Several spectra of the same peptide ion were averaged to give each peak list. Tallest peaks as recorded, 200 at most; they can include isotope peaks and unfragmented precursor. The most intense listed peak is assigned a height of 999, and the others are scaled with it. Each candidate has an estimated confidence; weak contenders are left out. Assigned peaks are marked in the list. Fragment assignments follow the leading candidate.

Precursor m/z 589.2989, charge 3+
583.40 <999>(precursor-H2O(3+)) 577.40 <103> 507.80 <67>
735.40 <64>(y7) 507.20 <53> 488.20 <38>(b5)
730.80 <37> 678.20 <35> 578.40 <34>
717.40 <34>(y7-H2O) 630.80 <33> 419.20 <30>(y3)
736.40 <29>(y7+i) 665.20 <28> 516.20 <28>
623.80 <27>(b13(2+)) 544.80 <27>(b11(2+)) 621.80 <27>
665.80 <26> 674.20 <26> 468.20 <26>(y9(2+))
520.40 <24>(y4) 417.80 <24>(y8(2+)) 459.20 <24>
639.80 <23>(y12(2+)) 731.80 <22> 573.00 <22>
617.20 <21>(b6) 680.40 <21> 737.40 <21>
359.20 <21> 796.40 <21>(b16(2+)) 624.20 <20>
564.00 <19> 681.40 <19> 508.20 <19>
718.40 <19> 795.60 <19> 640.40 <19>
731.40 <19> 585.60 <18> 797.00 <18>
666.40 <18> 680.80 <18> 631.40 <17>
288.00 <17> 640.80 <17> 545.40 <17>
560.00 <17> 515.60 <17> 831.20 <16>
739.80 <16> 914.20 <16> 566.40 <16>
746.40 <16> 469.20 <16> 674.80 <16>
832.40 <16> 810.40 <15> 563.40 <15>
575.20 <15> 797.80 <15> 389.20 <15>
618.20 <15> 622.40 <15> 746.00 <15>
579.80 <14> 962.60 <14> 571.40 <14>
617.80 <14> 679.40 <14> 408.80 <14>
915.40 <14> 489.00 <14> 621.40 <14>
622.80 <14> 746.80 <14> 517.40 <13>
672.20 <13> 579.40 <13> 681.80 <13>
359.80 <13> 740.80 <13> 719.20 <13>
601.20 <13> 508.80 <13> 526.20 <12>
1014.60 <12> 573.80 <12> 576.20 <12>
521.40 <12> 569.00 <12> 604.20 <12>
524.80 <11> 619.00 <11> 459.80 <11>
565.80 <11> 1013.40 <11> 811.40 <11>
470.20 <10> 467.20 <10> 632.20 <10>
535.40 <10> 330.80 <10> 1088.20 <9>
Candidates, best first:
1. AGEMVETLTVGGTTMIR [firm]
Modifications: none | Intensity explained: 45% | Order not fixed by the main ion series: A1-V5, T7-L8, G12-T13, M15-I16

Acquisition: The sample was prepared from Danio rerio. Fragmented by CID. Fragment masses are of low resolution, good to about 0.5 m/z.